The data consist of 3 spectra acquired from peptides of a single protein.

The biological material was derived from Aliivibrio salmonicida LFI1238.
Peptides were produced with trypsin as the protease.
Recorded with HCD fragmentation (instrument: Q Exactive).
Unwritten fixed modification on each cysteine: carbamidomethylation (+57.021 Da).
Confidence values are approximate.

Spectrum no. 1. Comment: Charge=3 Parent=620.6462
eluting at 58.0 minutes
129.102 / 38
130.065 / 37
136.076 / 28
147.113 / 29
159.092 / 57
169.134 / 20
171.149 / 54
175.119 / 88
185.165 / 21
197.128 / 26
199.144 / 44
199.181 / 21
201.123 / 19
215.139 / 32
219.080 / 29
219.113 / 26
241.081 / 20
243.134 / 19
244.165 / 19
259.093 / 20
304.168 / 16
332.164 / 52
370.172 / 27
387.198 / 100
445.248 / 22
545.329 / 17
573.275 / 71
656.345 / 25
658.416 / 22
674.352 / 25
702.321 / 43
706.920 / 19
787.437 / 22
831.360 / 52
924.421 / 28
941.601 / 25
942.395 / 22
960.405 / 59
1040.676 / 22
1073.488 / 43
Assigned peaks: y(1)+ = 175.12, y(3)+ = 387.20, y(4)+ = 573.28, y(5)+ = 702.32, y(6)+ = 831.36, y(7)+ = 960.41, y(8)+ = 1073.49, b(2)+ = 219.08, b(3)+ = 332.16, b(4)+ = 445.25, b(6)+ = 674.35, b(7)+ = 787.44, y(3)-NH3+ = 370.17, y(7)-H2O+ = 942.40, b(6)-H2O+ = 656.35, a(3)+ = 304.17, int. TL-H2O = 197.13, int. TL = 215.14, int. EE-H2O = 241.08, int. IE = 243.13, int. EE = 259.09, imm(W) = 159.09
Candidates, best first:
#1 M(+15.99)ALLQTLIEEEWPDR (99%)

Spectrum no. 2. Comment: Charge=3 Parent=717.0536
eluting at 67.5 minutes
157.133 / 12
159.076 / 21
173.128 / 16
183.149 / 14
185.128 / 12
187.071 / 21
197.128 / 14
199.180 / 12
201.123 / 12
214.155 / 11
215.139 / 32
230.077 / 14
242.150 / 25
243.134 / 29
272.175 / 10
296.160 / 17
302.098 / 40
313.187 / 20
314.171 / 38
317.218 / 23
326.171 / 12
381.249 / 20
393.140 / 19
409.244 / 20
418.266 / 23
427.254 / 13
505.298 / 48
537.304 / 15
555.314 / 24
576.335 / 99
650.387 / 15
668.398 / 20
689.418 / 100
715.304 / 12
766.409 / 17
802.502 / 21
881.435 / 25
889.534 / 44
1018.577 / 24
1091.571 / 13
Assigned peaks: y(3)+ = 317.22, y(4)+ = 418.27, y(5)+ = 505.30, y(6)+ = 576.34, y(7)+ = 689.42, y(8)+ = 802.50, y(9)+ = 889.53, y(10)+ = 1018.58, b(2)+ = 243.13, b(3)+ = 314.17, b(4)+ = 427.25, b(5)+ = 555.31, b(6)+ = 668.40, y(4)-NH3++ = 201.12, b(3)-H2O+ = 296.16, b(4)-H2O+ = 409.24, b(5)-H2O+ = 537.30, b(6)-H2O+ = 650.39, a(2)+ = 215.14, int. LA-CO = 157.13, int. AS = 159.08, int. LA = 185.13, int. IQ-CO = 214.16, int. ND = 230.08, int. IQ = 242.15, int. AIQ = 313.19, int. YND = 393.14
Candidates, best first:
#1 ELAIQIYNDAESLIASTGLK (99%)
Probable co-eluting peptide: DADVQWIIDPLDGTTNFVK, charge 3, m/z 716.36; its peaks: b(2)+ = 187.07, b(3)+ = 302.10, b(6)+ = 715.30, y(7)+ = 766.41, y(8)+ = 881.44, y(10)+ = 1091.57

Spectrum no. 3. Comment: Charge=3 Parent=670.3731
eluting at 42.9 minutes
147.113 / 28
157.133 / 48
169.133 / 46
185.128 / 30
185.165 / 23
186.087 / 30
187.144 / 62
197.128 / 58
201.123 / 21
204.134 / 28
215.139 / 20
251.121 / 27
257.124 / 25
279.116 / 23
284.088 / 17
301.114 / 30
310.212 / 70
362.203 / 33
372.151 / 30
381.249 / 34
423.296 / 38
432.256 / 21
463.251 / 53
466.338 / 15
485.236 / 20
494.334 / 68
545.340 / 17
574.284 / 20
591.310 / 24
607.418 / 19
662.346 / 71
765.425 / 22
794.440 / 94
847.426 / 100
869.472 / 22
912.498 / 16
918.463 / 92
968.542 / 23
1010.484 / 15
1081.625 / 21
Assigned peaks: y(1)+ = 147.11, y(2)+ = 204.13, y(4)+ = 362.20, y(5)+ = 463.25, y(6)+ = 591.31, y(7)+ = 662.35, y(9)+ = 847.43, y(10)+ = 918.46, b(2)+ = 185.13, b(4)+ = 381.25, b(5)+ = 494.33, b(6)+ = 607.42, y(6)-NH3+ = 574.28, a(2)+ = 157.13, a(5)+ = 466.34, int. PV-CO = 169.13, int. GQ = 186.09, int. PV = 197.13, int. AGQ = 257.12, int. GQD = 301.11, int. LPV = 310.21, int. AGQD = 372.15, int. LPVL = 423.30
Candidates, best first:
#1 ALPVLLAGQDIAGQAQTGTGK (99%)
Probable co-eluting peptide: VKADIPLSEM(+15.99)FGYIGSLR, charge 3, m/z 671.36; its peaks: y(4)+ = 432.26, y(5)+ = 545.34, y(7)+ = 765.43, y(8)+ = 912.50

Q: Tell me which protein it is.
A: ATP-dependent RNA helicase RhlB (rhlB, B6EPA4).

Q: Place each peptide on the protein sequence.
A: ALPVLLAGQDIAGQAQTGTGK (39-59), ELAIQIYNDAESLIASTGLK (95-114), MALLQTLIEEEWPDR (244-258).

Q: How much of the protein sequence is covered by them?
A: 56 of 434 residues, which is 13%.